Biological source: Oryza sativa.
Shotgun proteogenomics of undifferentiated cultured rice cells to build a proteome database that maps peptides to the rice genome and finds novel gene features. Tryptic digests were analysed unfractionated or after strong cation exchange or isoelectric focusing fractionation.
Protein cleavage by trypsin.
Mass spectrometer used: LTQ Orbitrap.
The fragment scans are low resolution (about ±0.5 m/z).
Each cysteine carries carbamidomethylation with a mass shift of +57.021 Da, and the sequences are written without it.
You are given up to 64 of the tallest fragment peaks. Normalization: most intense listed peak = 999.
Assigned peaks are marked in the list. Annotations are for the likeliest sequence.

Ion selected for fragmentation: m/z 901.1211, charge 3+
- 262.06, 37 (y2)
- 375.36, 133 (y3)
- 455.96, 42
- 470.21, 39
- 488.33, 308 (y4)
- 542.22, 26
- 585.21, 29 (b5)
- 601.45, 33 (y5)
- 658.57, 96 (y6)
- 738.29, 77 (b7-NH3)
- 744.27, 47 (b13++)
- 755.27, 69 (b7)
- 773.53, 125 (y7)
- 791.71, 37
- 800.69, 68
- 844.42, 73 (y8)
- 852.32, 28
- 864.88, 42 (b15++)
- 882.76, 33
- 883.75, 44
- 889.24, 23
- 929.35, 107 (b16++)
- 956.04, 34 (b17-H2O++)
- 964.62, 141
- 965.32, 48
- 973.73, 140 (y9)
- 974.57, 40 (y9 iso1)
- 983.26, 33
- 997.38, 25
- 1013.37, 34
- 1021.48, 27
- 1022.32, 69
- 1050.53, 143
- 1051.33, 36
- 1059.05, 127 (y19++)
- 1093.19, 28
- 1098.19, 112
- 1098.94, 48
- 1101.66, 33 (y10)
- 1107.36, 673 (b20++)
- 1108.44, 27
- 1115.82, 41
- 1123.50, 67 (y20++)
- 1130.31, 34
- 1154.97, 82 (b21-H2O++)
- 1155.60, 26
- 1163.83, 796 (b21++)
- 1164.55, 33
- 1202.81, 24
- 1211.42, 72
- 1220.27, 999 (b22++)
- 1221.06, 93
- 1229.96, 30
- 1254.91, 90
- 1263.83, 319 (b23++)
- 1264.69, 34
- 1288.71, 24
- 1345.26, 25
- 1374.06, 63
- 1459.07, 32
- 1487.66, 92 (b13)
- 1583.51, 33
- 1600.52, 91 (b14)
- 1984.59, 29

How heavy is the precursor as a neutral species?
Subtract 1.00728 from the m/z and multiply the result by 3: 2700.341 Da.

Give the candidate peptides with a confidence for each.
IENVEGLNNFDEILQEADGIILSR
Assignment confidence: 99%
Close rivals: none close